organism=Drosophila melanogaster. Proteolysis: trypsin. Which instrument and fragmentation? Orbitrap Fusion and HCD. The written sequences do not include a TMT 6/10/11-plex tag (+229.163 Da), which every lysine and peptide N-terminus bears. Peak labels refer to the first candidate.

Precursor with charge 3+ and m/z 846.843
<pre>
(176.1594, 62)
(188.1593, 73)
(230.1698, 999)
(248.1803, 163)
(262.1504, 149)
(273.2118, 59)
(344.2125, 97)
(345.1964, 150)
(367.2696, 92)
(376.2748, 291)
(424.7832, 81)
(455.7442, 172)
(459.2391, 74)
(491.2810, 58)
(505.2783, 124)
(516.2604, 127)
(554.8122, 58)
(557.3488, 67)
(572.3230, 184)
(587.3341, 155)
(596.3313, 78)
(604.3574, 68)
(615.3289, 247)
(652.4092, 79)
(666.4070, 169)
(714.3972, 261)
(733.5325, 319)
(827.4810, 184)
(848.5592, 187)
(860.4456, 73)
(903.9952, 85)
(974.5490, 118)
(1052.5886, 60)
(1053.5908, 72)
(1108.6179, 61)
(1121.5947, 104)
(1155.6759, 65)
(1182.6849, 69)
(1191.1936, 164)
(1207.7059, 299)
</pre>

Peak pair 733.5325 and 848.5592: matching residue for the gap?
Taking the difference yields 115.0267, in agreement with aspartate (D), residue mass 115.0269.

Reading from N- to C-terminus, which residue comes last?
K, lysine.

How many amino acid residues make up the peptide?
Its length is 14 residues.

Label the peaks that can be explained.
  230.1698 whole tag
  345.1964 b1
  367.2696 y2++
  376.2748 y1
  424.7832 y3++
  459.2391 b2
  516.2604 b3
  587.3341 a4
  604.3574 y6++
  615.3289 b4
  666.4070 b8++
  714.3972 b5
  733.5325 y2
  827.4810 b6
  848.5592 y3
  974.5490 b7
  1207.7059 y6

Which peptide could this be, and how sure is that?
DNGVVLFKPFDDKK
How sure: very high, 99%

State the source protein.
Protein disulfide-isomerase (Pdi, P54399), residues 200 to 213.